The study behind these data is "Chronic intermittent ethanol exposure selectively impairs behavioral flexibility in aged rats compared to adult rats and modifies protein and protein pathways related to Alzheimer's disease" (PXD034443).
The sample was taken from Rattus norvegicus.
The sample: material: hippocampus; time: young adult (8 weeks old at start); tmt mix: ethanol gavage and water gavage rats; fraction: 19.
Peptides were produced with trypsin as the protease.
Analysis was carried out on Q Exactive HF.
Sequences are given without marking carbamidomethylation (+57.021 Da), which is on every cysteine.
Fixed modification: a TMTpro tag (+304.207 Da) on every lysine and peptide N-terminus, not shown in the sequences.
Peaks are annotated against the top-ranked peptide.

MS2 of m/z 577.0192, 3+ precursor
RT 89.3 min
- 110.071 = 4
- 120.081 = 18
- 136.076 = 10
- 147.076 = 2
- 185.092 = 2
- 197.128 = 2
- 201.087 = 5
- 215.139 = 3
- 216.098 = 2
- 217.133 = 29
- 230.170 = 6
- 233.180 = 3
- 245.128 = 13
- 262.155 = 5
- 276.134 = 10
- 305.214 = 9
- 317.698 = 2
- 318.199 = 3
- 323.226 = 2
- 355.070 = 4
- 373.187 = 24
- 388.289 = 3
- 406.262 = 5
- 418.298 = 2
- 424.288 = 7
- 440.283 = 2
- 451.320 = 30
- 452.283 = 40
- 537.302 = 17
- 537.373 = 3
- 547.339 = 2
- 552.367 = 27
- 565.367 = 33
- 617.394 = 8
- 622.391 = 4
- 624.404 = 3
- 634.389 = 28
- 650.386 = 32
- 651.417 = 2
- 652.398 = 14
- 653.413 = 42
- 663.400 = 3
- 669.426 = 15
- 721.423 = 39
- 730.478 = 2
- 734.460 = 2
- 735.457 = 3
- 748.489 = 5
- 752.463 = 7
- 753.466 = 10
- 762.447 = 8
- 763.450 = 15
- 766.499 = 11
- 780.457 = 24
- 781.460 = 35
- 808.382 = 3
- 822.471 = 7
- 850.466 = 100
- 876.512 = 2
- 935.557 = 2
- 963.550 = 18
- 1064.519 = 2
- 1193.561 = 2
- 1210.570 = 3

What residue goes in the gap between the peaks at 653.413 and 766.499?
The peaks are 113.086 apart, matching leucine or isoleucine (L/I) with residue mass 113.084.

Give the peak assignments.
{"197.128": "internal-LT-H2O", "201.087": "internal-AE", "215.139": "internal-LT", "305.214": "cleaved tag", "406.262": "b1+", "451.320": "y1+", "537.302": "b2+", "552.367": "y2+", "622.391": "a3+", "650.386": "b3+", "653.413": "y3+", "721.423": "b4+", "748.489": "y4-H2O+", "766.499": "y4+", "822.471": "a5+", "850.466": "b5+", "935.557": "a6+", "963.550": "b6+"}

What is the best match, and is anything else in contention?
TMLAEILTTK, very strong, 99%

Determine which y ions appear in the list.
y1, y2, y3 and y4.

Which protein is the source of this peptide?
Sorting nexin 25 (Snx25, A0A8I5ZS17), residues 274 to 283.

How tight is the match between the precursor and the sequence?
Calculation gives m/z 577.0190, hence an error of +0.3 ppm.

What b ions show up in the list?
b1, b2, b3, b4, b5 and b6.